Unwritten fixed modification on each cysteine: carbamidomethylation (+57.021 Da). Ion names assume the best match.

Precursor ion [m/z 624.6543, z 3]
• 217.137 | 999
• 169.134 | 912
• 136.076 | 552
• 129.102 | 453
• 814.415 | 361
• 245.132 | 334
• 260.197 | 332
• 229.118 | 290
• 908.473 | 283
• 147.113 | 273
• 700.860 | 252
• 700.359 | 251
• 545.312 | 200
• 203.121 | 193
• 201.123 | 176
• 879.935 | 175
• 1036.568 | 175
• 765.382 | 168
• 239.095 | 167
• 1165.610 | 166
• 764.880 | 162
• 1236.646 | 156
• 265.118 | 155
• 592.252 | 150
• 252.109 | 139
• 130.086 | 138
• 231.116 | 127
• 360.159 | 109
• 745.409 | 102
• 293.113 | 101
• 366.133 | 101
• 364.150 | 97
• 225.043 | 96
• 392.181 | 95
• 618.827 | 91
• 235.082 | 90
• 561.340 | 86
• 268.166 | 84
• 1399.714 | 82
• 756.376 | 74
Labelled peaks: {"147.11": "y1+", "260.20": "y2+", "745.41": "y6+", "908.47": "y7+", "1036.57": "y8+", "1165.61": "y9+", "1236.65": "y10+", "618.83": "y10++", "1399.71": "y11+", "700.36": "y11++", "764.88": "y12++", "814.42": "y13++", "879.94": "y14++", "245.13": "b2+", "129.10": "y1-H2O+", "130.09": "y1-NH3+", "217.14": "a2+", "201.12": "int(VE-CO)", "203.12": "int(MV-CO)", "229.12": "int(VE)", "231.12": "int(MV)", "265.12": "int(EY-CO)", "293.11": "int(EY)", "360.16": "int(MVE)", "364.15": "int(EYA)", "392.18": "int(VEY)", "136.08": "immonium Y", "700.86": "y11++ 13C", "765.38": "y12++ 13C"}
Putative peptide: IMVEYAEKYENLELK - 99%
Modifications: none
Formula: C85H134N18O27S
Mass error: +1.3 ppm
Matched intensity: 77%
Bond coverage: 11 of 14
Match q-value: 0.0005
Taxon: Acetivibrio thermocellus
Precursor neutral mass: 1870.941 Da
Residues whose order the peaks leave open: E10-E13

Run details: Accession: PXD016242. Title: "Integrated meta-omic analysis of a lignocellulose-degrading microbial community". Proteins were subjected to digestion with trypsin. MS instrument: Q Exactive | fragmentation: HCD.